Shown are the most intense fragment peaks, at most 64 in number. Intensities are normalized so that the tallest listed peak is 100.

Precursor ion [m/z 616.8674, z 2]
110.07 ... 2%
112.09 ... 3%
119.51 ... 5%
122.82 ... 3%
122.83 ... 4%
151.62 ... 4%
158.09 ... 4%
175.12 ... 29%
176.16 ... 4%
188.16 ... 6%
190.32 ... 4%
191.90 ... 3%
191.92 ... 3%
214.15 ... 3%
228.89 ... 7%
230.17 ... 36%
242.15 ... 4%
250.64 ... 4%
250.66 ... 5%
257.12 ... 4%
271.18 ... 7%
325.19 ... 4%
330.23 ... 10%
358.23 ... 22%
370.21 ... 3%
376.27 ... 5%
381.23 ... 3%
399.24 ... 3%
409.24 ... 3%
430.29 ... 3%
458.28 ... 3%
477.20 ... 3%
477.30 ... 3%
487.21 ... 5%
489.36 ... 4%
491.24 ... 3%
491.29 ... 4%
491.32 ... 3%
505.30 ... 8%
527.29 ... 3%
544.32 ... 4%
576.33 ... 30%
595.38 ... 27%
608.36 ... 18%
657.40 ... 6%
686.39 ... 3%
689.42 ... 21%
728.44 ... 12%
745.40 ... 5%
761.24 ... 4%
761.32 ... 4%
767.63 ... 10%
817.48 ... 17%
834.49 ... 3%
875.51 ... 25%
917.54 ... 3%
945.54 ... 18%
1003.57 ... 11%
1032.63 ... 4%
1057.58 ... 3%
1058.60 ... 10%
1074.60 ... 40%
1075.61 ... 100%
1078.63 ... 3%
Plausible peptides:
  (tmt)-QFAIQQIR, probability 0.99
Formula: C53[13C]4H94N15[15N]O14
Calculated mass: 1231.7240 Da
Precursor mass error: -3.0 ppm
Matched intensity: 48%
Bond coverage: 7 of 7
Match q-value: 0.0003
Protein match: Asparagine--tRNA ligase (asnS, A0AAP8J2M5)
Residues: 128-135
Species: Lacticaseibacillus rhamnosus
Labelled peaks: y1+ = 175.12; y4+ = 544.32; y5+ = 657.40; y6+ = 728.44; y7+ = 875.51; b1+ = 358.23; b2+ = 505.30; b3+ = 576.33; b4+ = 689.42; b5+ = 817.48; b6+ = 945.54; y1-NH3+ = 158.09; y2-NH3+ = 271.18; y3-NH3+ = 399.24; y4-NH3+ = 527.29; a1+ = 330.23; a2+ = 477.30; a6+ = 917.54; parent-NH3++ = 608.36; internal IQ-CO = 214.15; internal IQ = 242.15; internal QQ = 257.12; internal IQQ = 370.21; immonium R-NH3 = 112.09; cleaved tag = 230.17

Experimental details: The sample originates from Lacticaseibacillus rhamnosus. Recorded for this sample: strain: BS-Pro-8 (KCTC 15876BP); material: bacterial vesicles (extracellular vesicles and cell-derived vesicles, pooled); method: TMT 6-plex, nano-LC C18, Orbitrap Exploris 480; tmt channels: extracellular vesicles and cell-derived vesicles. The proteins were cleaved with trypsin. Ion dissociation was performed by HCD.